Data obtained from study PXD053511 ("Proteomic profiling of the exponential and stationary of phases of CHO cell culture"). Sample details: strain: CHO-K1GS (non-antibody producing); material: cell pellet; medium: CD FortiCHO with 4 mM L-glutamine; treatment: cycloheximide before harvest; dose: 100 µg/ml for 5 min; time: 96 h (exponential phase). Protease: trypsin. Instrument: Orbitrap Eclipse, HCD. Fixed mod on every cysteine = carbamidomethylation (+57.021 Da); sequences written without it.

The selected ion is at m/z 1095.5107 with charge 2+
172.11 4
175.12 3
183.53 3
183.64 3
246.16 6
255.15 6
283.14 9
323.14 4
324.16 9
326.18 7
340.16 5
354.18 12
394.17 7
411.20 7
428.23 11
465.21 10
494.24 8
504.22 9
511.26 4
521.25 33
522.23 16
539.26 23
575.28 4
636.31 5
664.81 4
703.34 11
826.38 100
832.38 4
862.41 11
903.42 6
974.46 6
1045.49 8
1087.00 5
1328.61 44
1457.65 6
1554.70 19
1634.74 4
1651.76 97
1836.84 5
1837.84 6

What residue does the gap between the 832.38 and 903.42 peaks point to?
The residue matching the gap of 71.04 is alanine (A), residue mass 71.04.

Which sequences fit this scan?
GPGAAGQPPEPGEAAAEGAAEEAR (confident, 99%)

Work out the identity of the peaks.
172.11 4 ?
175.12 3 y1
183.53 3 ?
183.64 3 ?
246.16 6 y2
255.15 6 a4
283.14 9 b4
323.14 4 ?
324.16 9 int. PPE
326.18 7 a5
340.16 5 ?
354.18 12 b5
394.17 7 ?
411.20 7 b6
428.23 11 ?
465.21 10 ?
494.24 8 ?
504.22 9 ?
511.26 4 a7
521.25 33 b7-H2O
522.23 16 b7-NH3
539.26 23 b7
575.28 4 y5
636.31 5 b8
664.81 4 y14^2
703.34 11 y7
826.38 100 y17^2
832.38 4 y8
862.41 11 b10
903.42 6 y9
974.46 6 y10
1045.49 8 y11
1087.00 5 prec-NH3^2
1328.61 44 y14
1457.65 6 y15
1554.70 19 y16
1634.74 4 y17-NH3
1651.76 97 y17
1836.84 5 y19
1837.84 6 y19+i

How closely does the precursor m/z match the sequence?
From the calculated m/z, 1095.5065, an error of +3.8 ppm follows.